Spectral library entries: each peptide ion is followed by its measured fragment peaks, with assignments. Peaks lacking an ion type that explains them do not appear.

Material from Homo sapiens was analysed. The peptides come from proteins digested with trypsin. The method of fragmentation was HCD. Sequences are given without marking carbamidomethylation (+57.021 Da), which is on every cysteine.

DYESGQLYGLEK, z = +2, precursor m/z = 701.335
(101.072 4) [imm(Q)]
(102.055 13) [imm(E)]
(129.102 82) [y1-18]
(130.086 13) [y1-17]
(136.076 27) [imm(Y)]
(147.113 28) [y1]
(189.087 4) [internal ES-28]
(199.072 6) [internal ES-18]
(215.139 7) [internal LE-28]
(217.082 4) [internal ES]
(243.133 4) [internal LE]
(251.103 100) [a2]
(258.145 7) [y2-18]
(273.118 5) [internal SGQ]
(276.156 7) [y2]
(279.098 31) [b2]
(389.238 6) [y3]
(408.139 8) [b3]
(446.262 22) [y4]
(609.326 18) [y5]
(722.410 12) [y6]
(850.467 4) [y7]
(907.491 17) [y8]
(994.522 34) [y9]
(1105.551 5) [y10-18]
(1106.559 6) [y10-18 isotope]
(1123.568 17) [y10]
Confidence: 90%

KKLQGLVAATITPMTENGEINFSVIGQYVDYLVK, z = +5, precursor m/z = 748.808
(120.081 30) [imm(F)]
(136.076 25) [imm(Y)]
(147.113 12) [y1]
(171.113 9) [internal GL]
(186.088 12) [internal QG]
(228.135 11) [internal IN]
(246.182 12) [y2]
(262.120 10) [internal NF]
(299.172 11) [internal LQG]
(301.115 7) [internal ENG]
(312.139 12) [internal TPM-18]
(330.149 8) [internal TPM]
(331.141 24) [internal NFS-18]
(349.151 8) [internal NFS]
(359.266 10) [y3]
(378.168 9) [internal YVD]
(392.182 7) [internal DYL]
(455.299 9) [b9^2]
(491.254 8) [internal VDYL]
(496.819 18) [b10-18^2]
(505.273 11) [y8-18^2]
(505.828 24) [b10^2]
(522.331 21) [y4]
(553.361 20) [b11-18^2]
(562.370 21) [b11^2]
(603.884 27) [b12-18^2]
(612.890 66) [b12^2]
(637.357 28) [y5]
(661.413 9) [b13^2]
(668.446 9) [b6]
(726.937 15) [b14^2]
(736.426 45) [y6]
(767.517 11) [b7]
(777.461 8) [b15^2]
(777.964 9) [b15^2 isotope]
(838.552 8) [b8]
(841.982 13) [b16^2]
(899.491 51) [y7]
(909.597 9) [b9]
(983.521 16) [b19-17^2]
(992.038 29) [b19^2]
(1027.551 20) [y8]
(1040.066 7) [b20-17^2]
(1048.578 11) [b20^2]
(1067.543 10) [y9-17]
(1084.571 100) [y9]
(1097.094 8) [b21-17^2]
(1123.730 10) [b11]
(1197.655 45) [y10]
(1214.141 13) [b23-17^2]
(1224.775 20) [b12]
(1296.727 8) [y11]
(1383.758 11) [y12]
Confidence: 99%